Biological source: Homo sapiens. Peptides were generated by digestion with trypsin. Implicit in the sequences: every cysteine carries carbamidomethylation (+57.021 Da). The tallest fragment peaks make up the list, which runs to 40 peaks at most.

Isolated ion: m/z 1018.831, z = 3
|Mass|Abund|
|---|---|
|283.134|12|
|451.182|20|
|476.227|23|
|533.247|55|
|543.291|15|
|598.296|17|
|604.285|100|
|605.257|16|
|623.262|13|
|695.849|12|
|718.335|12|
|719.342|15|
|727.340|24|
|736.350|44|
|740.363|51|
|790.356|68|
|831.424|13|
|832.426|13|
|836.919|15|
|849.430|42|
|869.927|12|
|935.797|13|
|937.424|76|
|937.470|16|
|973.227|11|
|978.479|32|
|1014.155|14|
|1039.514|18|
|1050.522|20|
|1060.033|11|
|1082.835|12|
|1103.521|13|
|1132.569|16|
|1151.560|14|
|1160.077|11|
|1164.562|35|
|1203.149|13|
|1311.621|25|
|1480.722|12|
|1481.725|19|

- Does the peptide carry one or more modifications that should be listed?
  No, none to report.

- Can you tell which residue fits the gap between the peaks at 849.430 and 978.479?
  The two peaks differ by 129.049; this matches glutamate (E), residue mass 129.043.

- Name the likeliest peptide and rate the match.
    ATSDFTLLELNNAANPAFNLFWAGWDR	0.99

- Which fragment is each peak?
  476.227 → y3
533.247 → y4
604.285 → y5
790.356 → y6
937.424 → y7
1050.522 → y8
1164.562 → y9
1311.621 → y10
740.363 → y12(2+)
1103.521 → y19(2+)
1160.077 → y20(2+)
623.262 → b6
736.350 → b7
849.430 → b8
978.479 → b9
1151.560 → y20-NH3(2+)
605.257 → b6-H2O
718.335 → b7-H2O
831.424 → b8-H2O
451.182 → int TSDF
543.291 → int PAFNL
832.426 → b8-H2O M+1

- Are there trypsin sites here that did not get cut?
  Zero missed sites.

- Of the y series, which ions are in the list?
  y3, y4, y5, y6, y7, y8, y9, y10, y12, y19 and y20.